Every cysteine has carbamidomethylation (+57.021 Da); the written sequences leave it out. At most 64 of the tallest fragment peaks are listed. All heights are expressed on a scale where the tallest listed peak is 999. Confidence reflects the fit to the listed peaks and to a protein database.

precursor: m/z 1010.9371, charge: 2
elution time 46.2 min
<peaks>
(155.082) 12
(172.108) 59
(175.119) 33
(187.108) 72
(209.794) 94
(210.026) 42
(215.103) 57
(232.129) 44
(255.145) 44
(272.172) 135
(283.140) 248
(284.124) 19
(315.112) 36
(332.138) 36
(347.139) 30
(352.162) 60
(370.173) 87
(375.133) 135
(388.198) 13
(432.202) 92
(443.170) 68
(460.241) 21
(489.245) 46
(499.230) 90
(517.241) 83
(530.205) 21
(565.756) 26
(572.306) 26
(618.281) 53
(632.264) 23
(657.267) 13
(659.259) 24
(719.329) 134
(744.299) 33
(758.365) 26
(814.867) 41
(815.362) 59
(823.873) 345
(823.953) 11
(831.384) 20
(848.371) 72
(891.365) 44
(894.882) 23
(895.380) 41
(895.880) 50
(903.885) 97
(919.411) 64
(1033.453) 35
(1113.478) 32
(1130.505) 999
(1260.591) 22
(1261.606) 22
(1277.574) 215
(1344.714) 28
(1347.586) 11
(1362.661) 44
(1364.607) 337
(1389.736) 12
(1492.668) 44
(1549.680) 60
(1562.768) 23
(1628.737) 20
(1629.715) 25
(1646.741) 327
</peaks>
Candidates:
  DVCPGQSFPNAETWCPR, confident, 99%
Elemental formula: C86H125N25O28S2
Monoisotopic mass: 2019.8567 Da
Explained intensity: 84%
Taxon: Synechocystis sp.
Neutral mass: 2019.860 Da
Explained peaks: 155.082 is int. PG, 175.119 is y1, 187.108 is a2, 215.103 is b2, 255.145 is y2-NH3, 272.172 is y2, 283.140 is int. PGQ, 315.112 is int. CPG, 347.139 is a3, 370.173 is int. PGQS, 375.133 is b3, 432.202 is y3, 443.170 is int. CPGQ, 517.241 is int. PGQSF, 565.756 is y9 2+, 618.281 is y4, 657.267 is b6, 719.329 is y5, 744.299 is b7, 814.867 is y14-H2O 2+, 815.362 is y14-NH3 2+, 823.873 is y14 2+, 848.371 is y6, 891.365 is b8, 894.882 is y15-H2O 2+, 895.380 is y15-NH3 2+, 895.880 is y15-NH3 2+ isotope, 903.885 is y15 2+, 919.411 is y7, 1033.453 is y8, 1113.478 is y9-NH3, 1130.505 is y9, 1277.574 is y10, 1347.586 is y11-NH3, 1364.607 is y11, 1492.668 is y12, 1549.680 is y13, 1628.737 is y14-H2O, 1629.715 is y14-NH3, 1646.741 is y14

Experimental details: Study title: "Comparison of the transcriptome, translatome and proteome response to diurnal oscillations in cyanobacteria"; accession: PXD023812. Sample species: Synechocystis sp. PCC 6803 substr. GT-I. Conditions of this sample: strain: PCC 6803 substrain GT-I; material: cells; medium: BG-11; setting: turbidostat photobioreactor, artificial day-night light regime, 7% CO2. For digestion, trypsin was used. Spectra from Q Exactive HF, fragmentation method HCD.